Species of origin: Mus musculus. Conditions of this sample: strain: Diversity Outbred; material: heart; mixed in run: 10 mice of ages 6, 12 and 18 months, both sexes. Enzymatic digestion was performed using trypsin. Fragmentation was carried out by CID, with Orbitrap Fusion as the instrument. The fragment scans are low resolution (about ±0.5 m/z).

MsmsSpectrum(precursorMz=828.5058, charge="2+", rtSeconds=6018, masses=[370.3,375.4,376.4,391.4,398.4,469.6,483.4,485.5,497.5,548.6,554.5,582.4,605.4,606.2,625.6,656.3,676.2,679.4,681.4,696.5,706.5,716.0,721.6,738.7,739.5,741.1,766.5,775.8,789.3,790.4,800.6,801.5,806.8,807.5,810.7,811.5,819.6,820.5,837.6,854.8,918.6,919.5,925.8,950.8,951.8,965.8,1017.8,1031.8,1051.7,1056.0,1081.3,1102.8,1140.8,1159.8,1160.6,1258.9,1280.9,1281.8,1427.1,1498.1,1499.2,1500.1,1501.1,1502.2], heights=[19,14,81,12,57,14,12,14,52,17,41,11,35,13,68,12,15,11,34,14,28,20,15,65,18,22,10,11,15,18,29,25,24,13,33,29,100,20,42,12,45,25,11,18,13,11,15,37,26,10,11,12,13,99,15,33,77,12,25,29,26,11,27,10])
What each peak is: y1 +K(+229.16) = 376.4, y3 +GD = 548.6, y4 +G = 605.4, y5 +T = 706.5, y7 +VL = 918.6, y8 +I = 1031.8, y9 +A = 1102.8, y10 +G = 1159.8, y11 +V = 1258.9, b2 +(+229.16)-PA = 398.4, b3 +V = 497.5, b4 +G = 554.5, b5 +A = 625.6, b6 +I = 738.7, b7 +V = 837.6, b8 +L = 950.8, b9 +T = 1051.7, b12 +GGD = 1280.9, a2 = 370.3, a3 = 469.6, y4 iso1 = 606.2, b6 iso1 = 739.5, y7 iso1 = 919.5, b8 iso1 = 951.8, y10 iso1 = 1160.6, b12 iso1 = 1281.8
Possible sequences:
#1 (+229.16)-PAVGAIVLTGGDK(+229.16)	0.99
Modified residues: a TMT 6/10/11-plex tag on the N-terminus and a TMT 6/10/11-plex tag on K13; Monoisotopic mass: 1655.0024 Da; Explained intensity: 56%; Cleavages seen: 10 of 12; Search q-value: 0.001; Neutral mass: 1654.997 Da; Termini: one end was not made by the enzyme